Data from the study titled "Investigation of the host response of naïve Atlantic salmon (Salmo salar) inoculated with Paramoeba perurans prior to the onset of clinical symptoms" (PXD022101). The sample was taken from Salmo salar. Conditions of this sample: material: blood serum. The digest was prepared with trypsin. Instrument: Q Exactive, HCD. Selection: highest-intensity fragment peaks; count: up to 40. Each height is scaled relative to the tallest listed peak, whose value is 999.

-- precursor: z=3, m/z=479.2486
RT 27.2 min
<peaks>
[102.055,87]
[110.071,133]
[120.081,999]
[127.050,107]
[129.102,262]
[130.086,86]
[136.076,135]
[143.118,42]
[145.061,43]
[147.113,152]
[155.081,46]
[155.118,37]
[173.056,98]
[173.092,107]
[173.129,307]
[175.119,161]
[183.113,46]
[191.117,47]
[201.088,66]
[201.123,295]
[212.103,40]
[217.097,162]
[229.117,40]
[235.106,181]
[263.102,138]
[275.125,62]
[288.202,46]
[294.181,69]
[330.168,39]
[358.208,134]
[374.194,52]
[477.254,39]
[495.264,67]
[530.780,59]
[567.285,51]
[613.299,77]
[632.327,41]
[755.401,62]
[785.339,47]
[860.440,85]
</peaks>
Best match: FDISIEVHHPNK - 99%
Elemental formula: C65H98N18O19
Error: -1.1 ppm
Share of listed intensity explained: 70%
Cleavages seen: 7 of 11
Protein: Complement C5 isoform X1 (c5, A0A1S3PRG9)
Species: Salmo salar
Fragment annotation:
ion	m/z
y1 +K	147.11
y3 +PN	358.21
y4 +H	495.26
y5 +H	632.33
y7 +EV	860.44
y9^2 +SI	530.78
b2 +FD	263.10
y1-18	129.10
y1-17	130.09
y4-18	477.25
a2	235.11
int. IS-28	173.13
int. IS-18	183.11
int. IS	201.12
int. PN	212.10
int. DI	229.12
int. HH	275.13
int. SIE	330.17
int. VHH	374.19
Imm-E	102.06
Imm-H	110.07
Imm-F	120.08